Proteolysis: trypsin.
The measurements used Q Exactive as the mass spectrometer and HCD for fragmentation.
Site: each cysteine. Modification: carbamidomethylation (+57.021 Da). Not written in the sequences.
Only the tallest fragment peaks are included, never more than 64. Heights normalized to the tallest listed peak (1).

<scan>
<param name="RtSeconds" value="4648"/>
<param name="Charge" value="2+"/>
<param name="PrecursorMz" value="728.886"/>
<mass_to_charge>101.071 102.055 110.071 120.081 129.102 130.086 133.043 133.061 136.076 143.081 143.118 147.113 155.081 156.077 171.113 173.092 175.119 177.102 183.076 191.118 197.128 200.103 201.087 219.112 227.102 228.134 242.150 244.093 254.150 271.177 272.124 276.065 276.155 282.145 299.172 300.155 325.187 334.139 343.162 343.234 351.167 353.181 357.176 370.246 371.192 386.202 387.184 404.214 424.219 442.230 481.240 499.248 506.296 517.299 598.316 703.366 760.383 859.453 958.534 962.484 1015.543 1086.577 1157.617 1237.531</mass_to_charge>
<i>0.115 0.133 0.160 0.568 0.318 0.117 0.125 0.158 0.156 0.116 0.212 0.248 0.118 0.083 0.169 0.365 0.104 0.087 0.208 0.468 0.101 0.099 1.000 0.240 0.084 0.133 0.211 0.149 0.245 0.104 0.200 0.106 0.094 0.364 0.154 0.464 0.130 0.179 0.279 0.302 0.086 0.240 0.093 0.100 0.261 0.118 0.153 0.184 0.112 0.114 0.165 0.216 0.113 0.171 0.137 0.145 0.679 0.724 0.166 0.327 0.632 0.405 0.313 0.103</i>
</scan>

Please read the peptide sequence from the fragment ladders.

Since the precursor at m/z 728.886 has charge 2+, its neutral mass is 1455.757 Da.

Here is the y series, read from the C-terminus and starting from water plus a proton (19.018):
y1 147.113: +128.095 = K
y2 276.155: +129.042 = E
y3 404.214: +128.059 = Q
y4 517.299: +113.085 = L/I
y? 703.366: +186.067 = a gap consistent with W, or A + D, or E + G
y? 760.383: +57.017 = G
y? 859.453: +99.070 = V
y? 1015.543: +156.090 = a gap consistent with R, or G + V
y? 1086.577: +71.034 = A
y? 1157.617: +71.040 = A
Last y -> MH+ (whole peptide): 299.15 = a gap consistent with L/I + W

Reading the b ions from the N-terminus, with a proton (1.007) as the start:
b2 201.087: +200.080 = a gap consistent with A + E
b3 300.155: +99.068 = V
b4 371.192: +71.037 = A
b5 442.230: +71.038 = A
b6 499.248: +57.018 = G
b7 598.316: +99.068 = V

Putting the steps together: [200.080]VAAGVVG[186.067]LQEK. This is not a full sequence. Leu and Ile weigh the same, so both are written L.

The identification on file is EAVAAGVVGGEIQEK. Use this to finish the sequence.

- EA: calculated 200.080, observed 200.080
- GE: calculated 186.064, observed 186.067
The whole peptide comes to 1455.757 Da, against 1455.757 measured.

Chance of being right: 99%
Annotation: 201.09 is b_2; 859.45 is y_8; 760.38 is y_7; 1015.54 is y_10; 300.16 is b_3; 1086.58 is y_11; 173.09 is a_2; 282.15 is b_3-18; 129.10 is y_1-18; 1157.62 is y_12; 343.16 is internal VGGE; 371.19 is b_4; 147.11 is y_1; 353.18 is b_4-18; 499.25 is b_6; 143.12 is internal AV-28; 242.15 is internal IQ; 183.08 is b_2-18; 404.21 is y_3; 517.30 is y_4; 171.11 is internal AV; 481.24 is b_6-18; 299.17 is internal VAAG; 387.18 is y_3-17; 244.09 is internal GGE; 703.37 is y_6; 598.32 is b_7; 102.06 is a_1; 228.13 is internal AGV; 386.20 is y_3-18; 130.09 is y_1-17; 143.08 is internal AA; 101.07 is imm(Q); 442.23 is b_5; 424.22 is b_5-18; 200.10 is internal AAG; 276.16 is y_2; 357.18 is internal GGEI